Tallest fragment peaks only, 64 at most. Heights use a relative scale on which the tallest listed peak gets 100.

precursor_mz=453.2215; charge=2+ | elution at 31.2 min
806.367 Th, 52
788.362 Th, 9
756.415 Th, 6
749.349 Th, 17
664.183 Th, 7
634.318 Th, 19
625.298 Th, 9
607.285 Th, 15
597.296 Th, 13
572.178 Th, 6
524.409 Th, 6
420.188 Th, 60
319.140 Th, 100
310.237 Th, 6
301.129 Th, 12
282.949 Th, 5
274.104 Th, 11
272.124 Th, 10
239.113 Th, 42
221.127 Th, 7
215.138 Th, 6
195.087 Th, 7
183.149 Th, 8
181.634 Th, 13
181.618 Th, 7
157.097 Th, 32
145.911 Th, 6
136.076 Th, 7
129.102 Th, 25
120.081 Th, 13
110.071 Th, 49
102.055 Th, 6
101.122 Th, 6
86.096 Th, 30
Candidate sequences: {"VGDTITHY": 0.99}
Chemical formula: C40H60N10O14 | Calculated monoisotopic mass: 904.4290 Da | Precursor mass error: -0.7 ppm | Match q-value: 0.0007 | From protein: Translation factor GUF1 homolog, chloroplastic (At5g08650, Q9FNM5) | Taxon: Arabidopsis thaliana | Observed mass: 904.428 Da | Cleavage: one end was not made by the enzyme | Order not shown by the fragments: T4-I5, H7-Y8
Fragment annotation:
806.367 Th, 52 "y7"
788.362 Th, 9 "y7-H2O"
756.415 Th, 6 "none"
749.349 Th, 17 "y6"
664.183 Th, 7 "none"
634.318 Th, 19 "y5"
625.298 Th, 9 "none"
607.285 Th, 15 "none"
597.296 Th, 13 "none"
572.178 Th, 6 "none"
524.409 Th, 6 "none"
420.188 Th, 60 "y3"
319.140 Th, 100 "y2"
310.237 Th, 6 "none"
301.129 Th, 12 "y2-H2O"
282.949 Th, 5 "none"
274.104 Th, 11 "internal-GDT"
272.124 Th, 10 "b3"
239.113 Th, 42 "internal-TH"
221.127 Th, 7 "none"
215.138 Th, 6 "internal-TI"
195.087 Th, 7 "none"
183.149 Th, 8 "none"
181.634 Th, 13 "none"
181.618 Th, 7 "none"
157.097 Th, 32 "b2"
145.911 Th, 6 "none"
136.076 Th, 7 "immonium Y"
129.102 Th, 25 "a2"
120.081 Th, 13 "none"
110.071 Th, 49 "immonium H"
102.055 Th, 6 "none"
101.122 Th, 6 "none"
86.096 Th, 30 "immonium L/I"

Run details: The origin of the sample is Arabidopsis thaliana. Sample conditions: genotype: DCS2 overexpression (YFP tag); treatment: immunoprecipitation bait DCS2 (YFP tag). Enzymatic digestion was performed using trypsin. Acquired on Orbitrap Fusion with HCD.